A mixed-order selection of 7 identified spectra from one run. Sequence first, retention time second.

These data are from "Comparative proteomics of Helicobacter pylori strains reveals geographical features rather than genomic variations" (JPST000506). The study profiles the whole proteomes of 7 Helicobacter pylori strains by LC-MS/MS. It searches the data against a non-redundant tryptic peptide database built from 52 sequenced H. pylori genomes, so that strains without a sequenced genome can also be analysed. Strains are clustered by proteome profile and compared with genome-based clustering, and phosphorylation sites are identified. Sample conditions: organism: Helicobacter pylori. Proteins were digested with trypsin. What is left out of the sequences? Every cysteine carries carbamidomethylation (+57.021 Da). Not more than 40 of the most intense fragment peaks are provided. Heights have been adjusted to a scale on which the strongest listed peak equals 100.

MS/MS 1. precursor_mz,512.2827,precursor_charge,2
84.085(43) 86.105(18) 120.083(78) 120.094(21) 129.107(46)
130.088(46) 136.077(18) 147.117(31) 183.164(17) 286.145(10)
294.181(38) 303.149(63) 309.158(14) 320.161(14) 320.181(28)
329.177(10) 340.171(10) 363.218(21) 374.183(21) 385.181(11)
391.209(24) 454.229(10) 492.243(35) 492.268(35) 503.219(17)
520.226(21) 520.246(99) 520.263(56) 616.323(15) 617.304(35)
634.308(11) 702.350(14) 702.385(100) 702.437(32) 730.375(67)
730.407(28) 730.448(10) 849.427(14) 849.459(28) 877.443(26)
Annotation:
mz,ion
120.08,imm(F)
130.09,y1-NH3
136.08,imm(Y)
294.18,y2
303.15,b2-NH3
309.16,b5++
363.22,a3
374.18,b3-NH3
391.21,b3
503.22,b4-NH3
520.25,b4
616.32,y5-NH3
617.30,b5
730.38,b6
849.46,a7
877.44,b7
Match: YRAEPIFK - 0.95
Elution time: 56.2 minutes

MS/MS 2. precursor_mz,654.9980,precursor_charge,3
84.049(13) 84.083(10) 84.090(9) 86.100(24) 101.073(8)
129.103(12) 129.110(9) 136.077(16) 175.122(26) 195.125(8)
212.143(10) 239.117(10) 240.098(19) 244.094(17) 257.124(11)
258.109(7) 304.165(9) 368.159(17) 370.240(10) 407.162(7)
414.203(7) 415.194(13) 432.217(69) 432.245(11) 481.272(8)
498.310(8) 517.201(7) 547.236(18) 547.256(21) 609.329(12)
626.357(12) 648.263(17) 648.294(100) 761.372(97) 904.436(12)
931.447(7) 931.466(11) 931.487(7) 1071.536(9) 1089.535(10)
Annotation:
mz,ion
136.08,imm(Y)
175.12,y1
240.10,int(QE-H2O)
244.09,int(DQ)
257.12,int(QQ)
258.11,int(QE)
304.17,y2
370.24,b3
414.20,y3-H2O
415.19,y3-NH3
432.22,y3
481.27,b4-NH3
498.31,b4
547.26,y4
609.33,b5-NH3
626.36,b5
648.29,y5
761.37,y6
904.44,b7
931.49,y8
1071.54,b9-H2O
1089.54,b9
Match: KIQQQYDQGLLTDQER - 0.99
Elution time: 98.5 minutes

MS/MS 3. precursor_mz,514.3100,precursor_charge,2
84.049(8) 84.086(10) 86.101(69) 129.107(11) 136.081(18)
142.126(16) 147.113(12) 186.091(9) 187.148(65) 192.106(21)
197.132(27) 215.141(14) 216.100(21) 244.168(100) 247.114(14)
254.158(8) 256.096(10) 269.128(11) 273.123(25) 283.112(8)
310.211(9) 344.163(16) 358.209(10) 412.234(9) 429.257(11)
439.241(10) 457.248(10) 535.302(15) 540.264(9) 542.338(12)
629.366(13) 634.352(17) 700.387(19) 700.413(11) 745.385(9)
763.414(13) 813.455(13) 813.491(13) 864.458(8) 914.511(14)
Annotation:
mz,ion
147.11,y1
187.15,a2
197.13,b2-H2O
215.14,b2
244.17,y2
273.12,int(SQG)
310.21,b3-H2O
344.16,int(ASQG)
542.34,y5
629.37,y6
700.41,y7
813.49,y8
Match: ITLASQGIPK - 0.99
Elution time: 88.2 minutes

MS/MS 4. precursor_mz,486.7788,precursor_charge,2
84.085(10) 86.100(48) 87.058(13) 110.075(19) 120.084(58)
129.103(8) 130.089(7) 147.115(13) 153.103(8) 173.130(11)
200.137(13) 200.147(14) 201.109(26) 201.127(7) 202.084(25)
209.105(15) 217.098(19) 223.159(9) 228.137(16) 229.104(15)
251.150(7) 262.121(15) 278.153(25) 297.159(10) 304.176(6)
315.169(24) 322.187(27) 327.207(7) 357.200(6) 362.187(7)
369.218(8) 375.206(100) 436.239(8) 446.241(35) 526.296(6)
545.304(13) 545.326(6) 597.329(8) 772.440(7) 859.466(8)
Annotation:
mz,ion
129.10,y1-H2O
147.12,y1
173.13,a2
201.13,b2
278.15,y2
297.16,b3-H2O
315.17,b3
375.21,y3
446.24,y4
545.30,y5
772.44,y7
859.47,y8
Match: LSNLVAPMK - 0.99
Elution time: 82.5 minutes

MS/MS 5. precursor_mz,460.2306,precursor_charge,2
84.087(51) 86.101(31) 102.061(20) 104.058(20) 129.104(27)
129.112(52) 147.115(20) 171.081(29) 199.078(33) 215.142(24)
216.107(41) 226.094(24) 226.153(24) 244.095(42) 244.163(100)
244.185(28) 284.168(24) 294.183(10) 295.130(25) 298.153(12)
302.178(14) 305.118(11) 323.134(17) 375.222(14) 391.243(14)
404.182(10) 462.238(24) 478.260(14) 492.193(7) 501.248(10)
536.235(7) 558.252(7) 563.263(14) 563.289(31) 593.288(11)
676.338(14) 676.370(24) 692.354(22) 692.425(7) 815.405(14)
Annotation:
mz,ion
129.10,y1-H2O
147.12,y1
226.15,y2-H2O
244.10,b2
244.16,y2
462.24,y4
563.29,y5
676.37,y6
Match: NEITSMPK - 0.99
Elution time: 30.6 minutes

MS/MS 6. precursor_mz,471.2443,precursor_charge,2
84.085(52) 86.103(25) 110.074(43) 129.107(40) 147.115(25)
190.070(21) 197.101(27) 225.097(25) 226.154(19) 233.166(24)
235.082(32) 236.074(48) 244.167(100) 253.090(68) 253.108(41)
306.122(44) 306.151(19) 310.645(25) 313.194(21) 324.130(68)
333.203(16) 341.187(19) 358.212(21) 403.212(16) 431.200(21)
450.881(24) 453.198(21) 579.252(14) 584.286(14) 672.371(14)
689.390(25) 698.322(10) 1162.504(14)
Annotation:
mz,ion
110.07,imm(H)
147.12,y1
225.10,a2
226.15,y2-H2O
235.08,b2-H2O
244.17,y2
253.09,b2
306.12,b3-H2O
324.13,b3
341.19,y3-NH3
358.21,y3
584.29,b5
672.37,y6-NH3
689.39,y6
698.32,b6
Match: DHAFLNPK - 0.99
Elution time: 24.9 minutes

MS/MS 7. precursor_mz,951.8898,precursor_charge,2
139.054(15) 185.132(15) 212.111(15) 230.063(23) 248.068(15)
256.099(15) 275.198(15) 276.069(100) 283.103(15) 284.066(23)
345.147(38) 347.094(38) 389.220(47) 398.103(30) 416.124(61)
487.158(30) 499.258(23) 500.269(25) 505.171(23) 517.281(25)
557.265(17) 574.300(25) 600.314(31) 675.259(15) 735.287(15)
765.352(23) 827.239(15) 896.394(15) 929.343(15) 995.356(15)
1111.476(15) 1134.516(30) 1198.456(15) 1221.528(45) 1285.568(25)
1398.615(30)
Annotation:
mz,ion
248.07,a2
276.07,b2
389.22,y3
416.12,b4-H2O
487.16,b5-H2O
505.17,b5
517.28,y4
600.31,y5-CH4SO
765.35,y6
896.39,y7
1111.48,y9
1134.52,y10-CH4SO
1285.57,y11
1398.62,y12
Match: CDASAISSTNMTM[Oxidation]QNQK - 0.85 or CDASAISSTNM[Oxidation]TMQNQK - 0.10
Elution time: 40.5 minutes